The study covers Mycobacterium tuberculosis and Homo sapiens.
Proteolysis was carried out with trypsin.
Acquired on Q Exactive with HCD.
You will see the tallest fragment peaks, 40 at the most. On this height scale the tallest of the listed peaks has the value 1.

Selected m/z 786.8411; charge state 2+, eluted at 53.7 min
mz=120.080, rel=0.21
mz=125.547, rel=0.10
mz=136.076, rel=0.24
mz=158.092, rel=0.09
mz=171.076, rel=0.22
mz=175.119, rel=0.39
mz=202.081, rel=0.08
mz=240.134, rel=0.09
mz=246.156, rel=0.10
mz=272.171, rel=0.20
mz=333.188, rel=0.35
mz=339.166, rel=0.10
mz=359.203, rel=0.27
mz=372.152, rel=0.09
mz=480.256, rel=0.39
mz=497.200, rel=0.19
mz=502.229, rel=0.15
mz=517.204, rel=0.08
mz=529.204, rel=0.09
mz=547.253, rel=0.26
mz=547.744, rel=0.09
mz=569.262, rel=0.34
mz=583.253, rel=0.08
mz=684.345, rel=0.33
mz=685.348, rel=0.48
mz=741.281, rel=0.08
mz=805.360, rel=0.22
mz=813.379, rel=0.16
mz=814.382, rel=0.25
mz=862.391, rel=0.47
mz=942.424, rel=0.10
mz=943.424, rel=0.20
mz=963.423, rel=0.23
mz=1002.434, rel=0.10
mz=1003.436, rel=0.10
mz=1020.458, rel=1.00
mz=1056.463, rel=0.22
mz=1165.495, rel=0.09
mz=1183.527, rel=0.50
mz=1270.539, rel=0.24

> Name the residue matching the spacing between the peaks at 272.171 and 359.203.
Spacing 87.032 -> serine (S), residue mass 87.032.

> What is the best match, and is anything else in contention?
GGSTSYGTGSETESPR, 0.99

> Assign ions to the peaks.
mz,ion
136.08,Y immonium
158.09,y1-NH3
175.12,y1
202.08,b3
272.17,y2
359.20,y3
372.15,b5-H2O
502.23,y10-NH3^2
583.25,y11-H2O^2
805.36,y7
862.39,y8
963.42,y9
1002.43,y10-H2O
1003.44,y10-NH3
1020.46,y10
1165.50,y11-H2O
1183.53,y11
1270.54,y12

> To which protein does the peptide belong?
Fibrinogen alpha chain (FGA, P02671, Homo sapiens), residues 272 to 287.

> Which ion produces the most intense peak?
Assignment for m/z 1020.458: y10, i.e. the last 10 residues (GTGSETESPR), charge 1+.